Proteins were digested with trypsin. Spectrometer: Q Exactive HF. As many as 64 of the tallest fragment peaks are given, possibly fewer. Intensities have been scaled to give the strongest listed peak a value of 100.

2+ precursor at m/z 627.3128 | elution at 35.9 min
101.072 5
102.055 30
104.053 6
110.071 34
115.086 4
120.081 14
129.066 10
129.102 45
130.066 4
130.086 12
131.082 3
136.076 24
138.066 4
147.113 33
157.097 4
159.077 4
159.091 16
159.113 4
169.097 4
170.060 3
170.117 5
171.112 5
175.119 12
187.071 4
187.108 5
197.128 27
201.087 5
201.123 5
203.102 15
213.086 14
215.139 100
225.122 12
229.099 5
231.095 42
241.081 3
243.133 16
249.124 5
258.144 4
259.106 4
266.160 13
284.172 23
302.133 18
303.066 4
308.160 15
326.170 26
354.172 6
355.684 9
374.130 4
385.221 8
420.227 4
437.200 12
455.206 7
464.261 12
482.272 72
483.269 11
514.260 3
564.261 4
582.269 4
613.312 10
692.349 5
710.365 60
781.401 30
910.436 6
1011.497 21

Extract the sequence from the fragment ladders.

The neutral mass is 1252.611 Da for the 2+ precursor at m/z 627.3128.

In the y series, reading runs from the C-terminus and begins at water plus a proton (19.018):
y1 147.113: +128.095 = K
y2 284.172: +137.059 = H
y3 385.221: +101.049 = T
y4 482.272: +97.051 = P
y5 613.312: +131.040 = M
y6 710.365: +97.053 = P
y7 781.401: +71.036 = A
y8 910.436: +129.035 = E
y9 1011.497: +101.061 = T
Step from the final y ion to the whole peptide (MH+): 242.12 = perhaps E + L/I, or K + N, or N + Q (order unknown)

From these steps alone: [242.12]TEAPMPTHK.

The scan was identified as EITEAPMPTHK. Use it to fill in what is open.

Gap 242.12 -> EI (242.127)
Total: 1252.612 Da calculated, 1252.611 Da from the precursor.

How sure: near certain, 99%
Fragment annotation: 102.055 is a1+ | 104.053 is imm. M | 110.071 is imm. H | 129.102 is y1-H2O+ | 130.086 is y1-NH3+ | 147.113 is y1+ | 169.097 is int AP | 201.087 is int EA | 203.102 is int TE-CO | 213.086 is int TE-H2O | 215.139 is a2+ | 225.122 is b2-H2O+ | 229.099 is int PM | 231.095 is int TE | 243.133 is b2+ | 266.160 is y2-H2O+ | 284.172 is y2+ | 302.133 is int TEA | 326.170 is b3-H2O+ | 355.684 is y6++ | 385.221 is y3+ | 455.206 is b4-H2O+ | 464.261 is y4-H2O+ | 482.272 is y4+ | 564.261 is int PMPTH | 613.312 is y5+ | 692.349 is y6-H2O+ | 710.365 is y6+ | 781.401 is y7+ | 910.436 is y8+ | 1011.497 is y9+